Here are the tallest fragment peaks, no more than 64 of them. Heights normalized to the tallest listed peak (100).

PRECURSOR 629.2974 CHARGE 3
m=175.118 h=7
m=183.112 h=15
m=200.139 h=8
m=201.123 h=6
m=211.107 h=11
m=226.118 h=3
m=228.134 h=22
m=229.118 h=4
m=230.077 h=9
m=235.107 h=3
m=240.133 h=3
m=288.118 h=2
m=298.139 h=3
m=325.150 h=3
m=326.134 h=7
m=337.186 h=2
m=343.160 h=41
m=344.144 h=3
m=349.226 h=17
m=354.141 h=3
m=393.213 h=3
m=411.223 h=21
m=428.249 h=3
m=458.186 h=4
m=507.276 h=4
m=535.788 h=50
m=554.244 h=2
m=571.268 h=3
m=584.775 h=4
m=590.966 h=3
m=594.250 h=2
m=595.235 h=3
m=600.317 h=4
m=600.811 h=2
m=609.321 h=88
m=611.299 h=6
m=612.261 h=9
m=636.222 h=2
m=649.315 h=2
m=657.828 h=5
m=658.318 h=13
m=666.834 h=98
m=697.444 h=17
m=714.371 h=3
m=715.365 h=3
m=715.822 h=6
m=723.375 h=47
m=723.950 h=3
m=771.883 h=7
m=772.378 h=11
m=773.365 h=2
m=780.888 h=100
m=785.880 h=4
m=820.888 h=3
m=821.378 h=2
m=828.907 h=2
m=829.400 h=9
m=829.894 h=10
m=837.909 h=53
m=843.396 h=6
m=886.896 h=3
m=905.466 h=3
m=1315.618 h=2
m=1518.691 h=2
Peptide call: LNDLDFGNSDAIS(+79.97)LRR
P(correct): 99%
Mods: phosphorylation on S13 | Chemical formula: C76H125N24O30P | Theoretical neutral mass: 1884.8731 Da | Explained intensity: 80% | Neutral mass: 1884.870 Da | Stretches of unproven order: G7-I12, S13-R15
Peak assignments: 175.118 -> y1, 200.139 -> a2, 201.123 -> int(DL-CO), 211.107 -> b2-NH3, 228.134 -> b2, 229.118 -> int(DL), 230.077 -> int(ND), 325.150 -> b3-H2O, 326.134 -> b3-NH3, 343.160 -> b3, 344.144 -> int(DLD), 349.226 -> y6-H3PO4^2, 458.186 -> int(NDLD), 507.276 -> y9-H3PO4^2, 535.788 -> y10-H3PO4^2, 554.244 -> b5-NH3, 571.268 -> b5, 584.775 -> y10^2, 609.321 -> y11-H3PO4^2, 611.299 -> y4, 658.318 -> y11^2, 666.834 -> y12-H3PO4^2, 697.444 -> y6-H3PO4, 715.822 -> y12^2, 723.375 -> y13-H3PO4^2, 780.888 -> y14-H3PO4^2, 837.909 -> y15-H3PO4^2, 886.896 -> y15^2, 1315.618 -> y11

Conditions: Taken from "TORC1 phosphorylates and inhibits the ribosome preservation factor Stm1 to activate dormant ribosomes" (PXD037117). The study's record names Saccharomyces cerevisiae and Homo sapiens. Which instrument? Orbitrap Fusion Lumos.